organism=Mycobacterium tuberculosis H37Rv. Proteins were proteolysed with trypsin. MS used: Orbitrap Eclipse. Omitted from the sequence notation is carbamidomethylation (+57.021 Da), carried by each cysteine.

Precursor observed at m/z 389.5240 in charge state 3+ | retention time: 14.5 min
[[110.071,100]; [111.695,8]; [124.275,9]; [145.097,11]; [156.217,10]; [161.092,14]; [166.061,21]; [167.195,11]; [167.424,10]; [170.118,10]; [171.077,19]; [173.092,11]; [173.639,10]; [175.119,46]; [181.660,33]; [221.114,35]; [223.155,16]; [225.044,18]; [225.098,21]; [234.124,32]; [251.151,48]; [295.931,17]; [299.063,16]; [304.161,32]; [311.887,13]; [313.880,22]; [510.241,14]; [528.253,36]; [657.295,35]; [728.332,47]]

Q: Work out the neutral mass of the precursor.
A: The value is 1165.550 Da, the product of (m/z − 1.00728) and 3.

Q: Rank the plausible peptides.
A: LHSTAESHER, confident

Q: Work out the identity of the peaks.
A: 110.071 imm H, 145.097 internal TA-CO, 173.092 internal TA, 175.119 y1, 221.114 y3 2+, 223.155 a2, 225.098 internal HS, 251.151 b2, 304.161 y2, 510.241 y4-H2O, 528.253 y4, 657.295 y5, 728.332 y6